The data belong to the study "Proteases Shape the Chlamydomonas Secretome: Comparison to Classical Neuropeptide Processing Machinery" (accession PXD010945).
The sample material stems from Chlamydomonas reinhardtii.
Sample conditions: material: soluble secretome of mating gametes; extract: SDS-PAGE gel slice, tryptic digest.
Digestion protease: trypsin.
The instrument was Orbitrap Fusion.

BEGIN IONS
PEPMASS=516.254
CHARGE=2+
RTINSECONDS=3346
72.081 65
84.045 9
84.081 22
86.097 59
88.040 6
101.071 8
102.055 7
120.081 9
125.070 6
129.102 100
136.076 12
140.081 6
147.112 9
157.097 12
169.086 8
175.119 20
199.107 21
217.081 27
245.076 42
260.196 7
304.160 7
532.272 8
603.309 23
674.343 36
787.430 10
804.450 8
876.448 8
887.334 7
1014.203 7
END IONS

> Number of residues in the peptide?
Length: 9 residues.

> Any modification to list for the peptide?
No.

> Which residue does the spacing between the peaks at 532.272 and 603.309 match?
The gap comes to 71.037. The residue that fits is alanine (A), residue mass 71.037.

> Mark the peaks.
mz,ion
175.119,y1
304.160,y2
532.272,y4
603.309,y5
674.343,y6
787.430,y7
245.076,b2
88.040,a1
217.081,a2
72.081,imm. V
84.045,imm. E-H2O
86.097,imm. L/I
102.055,imm. E

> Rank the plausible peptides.
DELAAVEER, 99%

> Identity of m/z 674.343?
Identity of m/z 674.343: y6 - the last 6 residues (AAVEER), charge 1+.

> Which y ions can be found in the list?
y1, y2, y4, y5, y6 and y7.

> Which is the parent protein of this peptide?
serine--tRNA ligase (CHLRE_02g082877v5, A0A2K3E0P9), residues 67 to 75.